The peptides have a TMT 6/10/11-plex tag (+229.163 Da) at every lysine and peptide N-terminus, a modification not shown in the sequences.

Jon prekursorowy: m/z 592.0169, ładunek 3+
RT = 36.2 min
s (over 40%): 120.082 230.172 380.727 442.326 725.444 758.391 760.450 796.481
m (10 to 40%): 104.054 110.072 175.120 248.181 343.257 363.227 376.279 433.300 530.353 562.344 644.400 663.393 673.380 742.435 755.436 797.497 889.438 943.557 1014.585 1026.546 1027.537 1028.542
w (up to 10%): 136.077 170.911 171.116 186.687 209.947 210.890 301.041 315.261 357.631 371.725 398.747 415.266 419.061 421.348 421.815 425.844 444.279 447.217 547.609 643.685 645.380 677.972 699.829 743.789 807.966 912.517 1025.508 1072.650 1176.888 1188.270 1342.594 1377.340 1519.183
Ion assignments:
120.082  imm F
796.481  b6
725.444  b5
760.450  y5
230.172  cleaved tag
380.727  y5 2+
442.326  b2
433.300  y2
1014.585  b8
376.279  y1
343.257  b1
562.344  y3
663.393  y4
742.435  y5-H2O
943.557  b7
645.380  y4-H2O
315.261  a1
371.725  y5-H2O 2+
Leading candidate: IVPADAFAPTEGK
Assignment confidence: 0.99
Modifications: only the fixed ones
Formula: C76[13C]8H134N16[15N]2O23
Theoretical neutral mass: 1773.0078 Da
Error: +11.8 ppm
Backbone bonds with an ion: 10 of 12

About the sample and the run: Digestion protease: trypsin. Ion dissociation was performed by HCD.